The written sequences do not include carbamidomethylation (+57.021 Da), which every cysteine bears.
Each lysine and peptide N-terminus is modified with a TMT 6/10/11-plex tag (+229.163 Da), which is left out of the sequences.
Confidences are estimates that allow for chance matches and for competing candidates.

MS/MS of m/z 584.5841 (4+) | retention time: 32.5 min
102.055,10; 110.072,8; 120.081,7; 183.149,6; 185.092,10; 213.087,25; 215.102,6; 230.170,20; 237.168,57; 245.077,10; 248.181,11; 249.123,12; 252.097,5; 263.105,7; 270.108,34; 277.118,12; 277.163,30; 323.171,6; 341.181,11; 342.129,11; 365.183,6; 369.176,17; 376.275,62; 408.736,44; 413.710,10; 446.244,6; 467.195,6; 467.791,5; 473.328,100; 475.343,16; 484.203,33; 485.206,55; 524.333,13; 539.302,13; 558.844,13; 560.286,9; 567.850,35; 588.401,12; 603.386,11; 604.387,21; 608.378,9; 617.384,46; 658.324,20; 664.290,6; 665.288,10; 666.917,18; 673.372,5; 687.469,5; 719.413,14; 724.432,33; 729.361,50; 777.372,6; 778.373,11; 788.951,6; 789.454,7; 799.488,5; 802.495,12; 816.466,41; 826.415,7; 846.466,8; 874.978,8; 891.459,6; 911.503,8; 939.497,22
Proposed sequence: YKPSISVVDEDGNPK (confidence 0.99)
Modified residues: only the fixed ones
Theoretical neutral mass: 2334.3040 Da
Explained intensity: 39%
Bonds covered: 11 of 14
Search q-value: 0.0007
Species: Oceanidesulfovibrio marinus
Specificity: one end was not made by the enzyme
Order not shown by the fragments: Y1-S4
What each peak is:
102.055,10 <Imm-E>; 110.072,8 <?>; 120.081,7 <?>; 183.149,6 <?>; 185.092,10 <?>; 213.087,25 <?>; 215.102,6 <?>; 230.170,20 <whole tag>; 237.168,57 <y2++>; 245.077,10 <?>; 248.181,11 <?>; 249.123,12 <?>; 252.097,5 <?>; 263.105,7 <?>; 270.108,34 <?>; 277.118,12 <?>; 277.163,30 <?>; 323.171,6 <?>; 341.181,11 <?>; 342.129,11 <?>; 365.183,6 <?>; 369.176,17 <?>; 376.275,62 <y1>; 408.736,44 <?>; 413.710,10 <?>; 446.244,6 <?>; 467.195,6 <?>; 467.791,5 <b4++>; 473.328,100 <y2>; 475.343,16 <?>; 484.203,33 <?>; 485.206,55 <?>; 524.333,13 <b5++>; 539.302,13 <?>; 558.844,13 <b6-H2O++>; 560.286,9 <?>; 567.850,35 <b6++>; 588.401,12 <?>; 603.386,11 <?>; 604.387,21 <?>; 608.378,9 <b7-H2O++>; 617.384,46 <b7++>; 658.324,20 <?>; 664.290,6 <?>; 665.288,10 <?>; 666.917,18 <b8++>; 673.372,5 <?>; 687.469,5 <?>; 719.413,14 <?>; 724.432,33 <b9++>; 729.361,50 <?>; 777.372,6 <?>; 778.373,11 <?>; 788.951,6 <b10++>; 789.454,7 <b10++ isotope>; 799.488,5 <?>; 802.495,12 <?>; 816.466,41 <?>; 826.415,7 <?>; 846.466,8 <b11++>; 874.978,8 <b12++>; 891.459,6 <?>; 911.503,8 <?>; 939.497,22 <?>

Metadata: The biological source of the sample is Oceanidesulfovibrio marinus. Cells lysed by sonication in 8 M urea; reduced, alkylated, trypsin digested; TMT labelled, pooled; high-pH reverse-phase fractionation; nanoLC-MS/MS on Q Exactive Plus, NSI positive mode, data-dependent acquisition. Sample conditions: run type: fraction series; strain: CS1; material: cells. Proteins were digested with trypsin. Fragmentation was carried out by HCD, with Q Exactive Plus as the instrument.